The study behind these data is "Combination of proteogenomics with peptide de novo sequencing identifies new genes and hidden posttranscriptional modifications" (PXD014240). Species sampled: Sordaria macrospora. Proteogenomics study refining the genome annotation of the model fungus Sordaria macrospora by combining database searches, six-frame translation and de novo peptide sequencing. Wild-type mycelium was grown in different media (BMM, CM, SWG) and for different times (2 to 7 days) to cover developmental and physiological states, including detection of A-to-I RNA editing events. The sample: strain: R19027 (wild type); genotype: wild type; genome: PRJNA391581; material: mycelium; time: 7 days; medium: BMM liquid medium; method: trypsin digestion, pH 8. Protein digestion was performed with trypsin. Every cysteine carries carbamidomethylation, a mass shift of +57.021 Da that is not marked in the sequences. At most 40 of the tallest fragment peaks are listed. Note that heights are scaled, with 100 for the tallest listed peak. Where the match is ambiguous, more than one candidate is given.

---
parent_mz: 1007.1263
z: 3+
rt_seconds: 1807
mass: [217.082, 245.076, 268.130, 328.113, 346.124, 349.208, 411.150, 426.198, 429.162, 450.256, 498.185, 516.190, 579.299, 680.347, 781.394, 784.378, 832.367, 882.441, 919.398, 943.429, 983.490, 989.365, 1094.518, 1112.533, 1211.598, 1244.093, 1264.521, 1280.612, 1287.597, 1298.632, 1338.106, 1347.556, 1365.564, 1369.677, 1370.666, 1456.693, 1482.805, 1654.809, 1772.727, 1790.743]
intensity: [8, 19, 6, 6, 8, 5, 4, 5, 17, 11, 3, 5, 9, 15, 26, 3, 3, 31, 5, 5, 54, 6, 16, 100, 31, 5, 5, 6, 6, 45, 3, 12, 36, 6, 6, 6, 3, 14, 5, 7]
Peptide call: DETTSSDDGVKETPTSASVETTTTETTTK
Confidence: confident, 99%
Mods: none; Elemental formula: C120H199N31O59; Calculated mass: 3018.3524 Da; Matched intensity: 89%; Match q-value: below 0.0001; Source protein: RanBD1 domain-containing protein (SMACR_01674, A0A8S9A463)
Assigned peaks:
* 217.082 = a2
* 245.076 = b2
* 328.113 = b3-H2O
* 346.124 = b3
* 349.208 = y3
* 429.162 = b4-H2O
* 450.256 = y4
* 516.190 = b5-H2O
* 579.299 = y5
* 680.347 = y6
* 781.394 = y7
* 882.441 = y8
* 983.490 = y9
* 989.365 = b10-H2O
* 1094.518 = y10-H2O
* 1112.533 = y10
* 1211.598 = y11
* 1264.521 = b12
* 1280.612 = y12-H2O
* 1298.632 = y12
* 1347.556 = b13-H2O
* 1365.564 = b13
* 1369.677 = y13
* 1456.693 = y14
* 1654.809 = y16
* 1790.743 = b18-H2O